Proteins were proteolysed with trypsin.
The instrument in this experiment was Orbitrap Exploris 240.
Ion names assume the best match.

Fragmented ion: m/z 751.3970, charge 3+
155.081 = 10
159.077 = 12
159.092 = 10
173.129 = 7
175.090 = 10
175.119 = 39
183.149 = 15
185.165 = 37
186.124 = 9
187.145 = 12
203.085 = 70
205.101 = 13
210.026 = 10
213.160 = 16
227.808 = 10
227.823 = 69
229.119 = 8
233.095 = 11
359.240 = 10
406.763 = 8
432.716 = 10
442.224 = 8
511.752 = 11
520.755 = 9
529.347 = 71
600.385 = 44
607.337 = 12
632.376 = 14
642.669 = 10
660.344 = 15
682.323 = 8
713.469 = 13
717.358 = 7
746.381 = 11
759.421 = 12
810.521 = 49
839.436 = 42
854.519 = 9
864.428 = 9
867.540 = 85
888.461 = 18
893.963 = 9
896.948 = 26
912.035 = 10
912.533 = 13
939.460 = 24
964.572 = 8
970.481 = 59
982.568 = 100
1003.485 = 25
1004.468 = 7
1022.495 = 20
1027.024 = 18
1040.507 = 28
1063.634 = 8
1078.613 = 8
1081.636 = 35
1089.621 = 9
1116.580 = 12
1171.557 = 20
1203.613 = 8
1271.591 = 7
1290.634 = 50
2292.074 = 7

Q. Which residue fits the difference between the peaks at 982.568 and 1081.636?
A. The gap is 99.068, which matches valine (V), residue mass 99.068.

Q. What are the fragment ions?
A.
175.119  y_1
359.240  y_3
529.347  y_5
600.385  y_6
713.469  y_7
810.521  y_8
867.540  y_9
982.568  y_10
1081.636  y_11
159.077  b_2
939.460  b_9
1040.507  b_10
520.755  b_10^2+
1171.557  b_11
1063.634  y_11-H2O
1022.495  b_10-H2O
511.752  b_10-H2O^2+
155.081  int(GP)
186.124  int(GK)
205.101  int(TM-CO)
233.095  int(TM)

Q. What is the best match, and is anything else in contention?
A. SAFGKEYGVTMVDGPLAGLLAR (0.99)

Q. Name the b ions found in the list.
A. b2, b9, b10 and b11.

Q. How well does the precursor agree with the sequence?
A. Since the calculated m/z is 751.3963, the error works out to +0.9 ppm.

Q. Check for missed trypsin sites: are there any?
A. 1 (after K5).

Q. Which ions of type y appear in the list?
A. y1, y3, y5, y6, y7, y8, y9, y10 and y11.